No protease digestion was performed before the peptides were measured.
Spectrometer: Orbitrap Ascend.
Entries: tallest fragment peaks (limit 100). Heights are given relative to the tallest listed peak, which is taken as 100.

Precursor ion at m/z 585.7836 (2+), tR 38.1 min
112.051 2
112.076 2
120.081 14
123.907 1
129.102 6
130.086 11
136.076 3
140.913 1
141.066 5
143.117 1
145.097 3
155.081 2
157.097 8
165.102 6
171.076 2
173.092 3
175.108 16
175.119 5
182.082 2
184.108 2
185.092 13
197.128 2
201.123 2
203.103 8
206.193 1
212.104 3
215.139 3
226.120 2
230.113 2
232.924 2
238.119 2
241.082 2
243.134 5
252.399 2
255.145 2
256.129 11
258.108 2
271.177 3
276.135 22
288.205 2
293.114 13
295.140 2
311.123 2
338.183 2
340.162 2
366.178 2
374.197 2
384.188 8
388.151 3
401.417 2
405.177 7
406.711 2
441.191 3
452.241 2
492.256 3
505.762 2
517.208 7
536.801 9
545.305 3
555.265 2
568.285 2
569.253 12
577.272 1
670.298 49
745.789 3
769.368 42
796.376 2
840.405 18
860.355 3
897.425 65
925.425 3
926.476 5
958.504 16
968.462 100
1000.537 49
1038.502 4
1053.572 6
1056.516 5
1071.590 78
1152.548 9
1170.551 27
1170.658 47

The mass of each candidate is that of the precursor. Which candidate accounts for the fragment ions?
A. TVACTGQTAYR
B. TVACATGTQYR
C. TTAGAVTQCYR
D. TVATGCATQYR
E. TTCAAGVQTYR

The answer is C, TTAGAVTQCYR.

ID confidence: very high, 99%
Peak annotations: Y immonium 136.076, int(TA-CO) 145.097, int(TA-H2O) 155.081, int(TA) 173.092, a2+ 175.108, y1+ 175.119, b2-H2O+ 185.092, int(VT) 201.123, b2+ 203.103, int(TQ-H2O) 212.104, int(TQ) 230.113, b3-H2O+ 256.129, y2+ 338.183, b5-H2O+ 384.188, y3+ 441.191, y4+ 569.253, precursor-NH3++ 577.272, y5+ 670.298, y6+ 769.368, y7+ 840.405, y8+ 897.425, y9+ 968.462, precursor+ 1170.551